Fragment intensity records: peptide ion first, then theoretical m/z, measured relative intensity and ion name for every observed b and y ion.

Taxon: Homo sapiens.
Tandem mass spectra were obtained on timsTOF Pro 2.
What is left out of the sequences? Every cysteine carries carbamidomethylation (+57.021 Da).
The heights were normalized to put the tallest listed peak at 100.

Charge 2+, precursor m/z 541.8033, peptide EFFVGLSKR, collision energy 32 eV
[277.118,23] <b2>
[390.246,23] <y3>
[424.187,17] <b3>
[503.330,16] <y4>
[560.352,100] <y5>
[659.420,38] <y6>
[806.488,52] <y7>
[953.557,3] <y8>

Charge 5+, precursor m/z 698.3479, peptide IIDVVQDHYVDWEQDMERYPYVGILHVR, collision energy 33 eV
[262.669,47] <y4++>
[319.211,26] <y5++>
[342.202,100] <b3>
[397.256,58] <y7++>
[411.246,40] <y3>
[524.330,19] <y4>
[694.436,22] <y6>
[751.417,18] <y12++>
[793.504,9] <y7>
[874.451,55] <y14++>
[938.480,18] <y15++>
[956.568,22] <y8>
[1003.002,19] <y16++>
[1053.620,22] <y9>
[1153.555,25] <y18++>
[1483.722,25] <b12>

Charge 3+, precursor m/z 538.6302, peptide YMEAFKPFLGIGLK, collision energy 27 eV
[295.111,75] <b2>
[487.324,85] <y5>
[595.868,32] <y11++>
[600.408,59] <y6>
[660.390,100] <y12++>
[747.476,12] <y7>
[844.529,59] <y8>
[1119.693,35] <y10>

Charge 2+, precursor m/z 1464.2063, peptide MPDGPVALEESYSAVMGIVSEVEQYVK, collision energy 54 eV
[668.307,100] <b7>
[1039.476,19] <b10>
[1080.557,23] <y9>
[1250.663,21] <y11>
[1480.772,19] <y13>

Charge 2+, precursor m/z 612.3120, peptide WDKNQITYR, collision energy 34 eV
[338.182,54] <y2>
[430.208,46] <b3>
[439.230,72] <y3>
[544.251,86] <b4>
[552.314,20] <y4>
[680.373,98] <y5>
[785.394,50] <b6>
[794.416,68] <y6>
[922.510,100] <y7>
[1037.537,20] <y8>

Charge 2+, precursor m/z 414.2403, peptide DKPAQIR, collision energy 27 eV
[288.203,6] <y2>
[341.182,5] <b3>
[412.219,3] <b4>
[416.262,7] <y3>
[487.299,17] <y4>
[540.278,3] <b5>
[584.352,100] <y5>

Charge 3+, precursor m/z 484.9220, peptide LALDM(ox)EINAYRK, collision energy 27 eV
[303.214,100] <y2>
[466.277,65] <y3>
[520.763,76] <y8++>
[537.314,35] <y4>
[634.819,30] <y10++>
[651.357,14] <y5>
[670.337,68] <y11++>
[689.317,14] <b6>
[764.441,37] <y6>
[893.484,14] <y7>
[1040.519,15] <y8>

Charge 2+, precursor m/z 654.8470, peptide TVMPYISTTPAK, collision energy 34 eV
[201.123,14] <b2>
[218.150,15] <y2>
[315.203,33] <y3>
[416.250,27] <y4>
[429.217,39] <b4>
[517.298,20] <y5>
[592.280,12] <b5>
[604.330,56] <y6>
[717.414,60] <y7>
[880.477,34] <y8>
[977.530,100] <y9>
[1108.571,16] <y10>
[1207.639,14] <y11>